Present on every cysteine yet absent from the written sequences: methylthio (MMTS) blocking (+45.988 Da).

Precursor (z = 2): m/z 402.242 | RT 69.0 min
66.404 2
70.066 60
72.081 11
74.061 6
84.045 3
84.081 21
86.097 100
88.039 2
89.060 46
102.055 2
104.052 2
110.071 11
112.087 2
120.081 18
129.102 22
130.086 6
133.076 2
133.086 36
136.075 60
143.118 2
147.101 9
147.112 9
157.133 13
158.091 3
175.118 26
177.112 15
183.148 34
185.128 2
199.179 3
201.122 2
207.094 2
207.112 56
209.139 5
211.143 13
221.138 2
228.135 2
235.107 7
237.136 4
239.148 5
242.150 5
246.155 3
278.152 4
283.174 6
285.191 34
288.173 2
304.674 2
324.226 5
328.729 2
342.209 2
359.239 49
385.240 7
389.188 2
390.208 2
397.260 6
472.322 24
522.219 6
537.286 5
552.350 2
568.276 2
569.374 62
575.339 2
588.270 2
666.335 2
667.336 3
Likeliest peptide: AYPILAR
Certainty: confident, 99%
PTMs: none; Calculated monoisotopic mass: 802.4701 Da; Intensity explained: 65%; Cleavages seen: 5 of 6; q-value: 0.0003; Species: Saccharomyces cerevisiae; Measured neutral mass: 802.469 Da
Explained peaks:
- imm(P), 70.07
- imm(L/I), 86.10
- imm(R-NH3), 112.09
- imm(Y), 136.08
- internal LA-CO, 157.13
- y1-NH3, 158.09
- y1, 175.12
- internal PI-CO, 183.15
- internal LA, 185.13
- a2, 207.11
- internal PI, 211.14
- b2, 235.11
- y2, 246.16
- y5^2+, 285.19
- internal PIL, 324.23
- y3-NH3, 342.21
- y3, 359.24
- y4, 472.32
- y5-NH3, 552.35
- y5, 569.37

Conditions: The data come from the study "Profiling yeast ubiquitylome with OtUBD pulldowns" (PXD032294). Sample source (organism): Saccharomyces cerevisiae. Sample conditions: material: whole cell lysate, affinity pulldown eluate; medium: YPD; time: mid-exponential phase. The protease used was trypsin. Mass spectrometer: Q Exactive.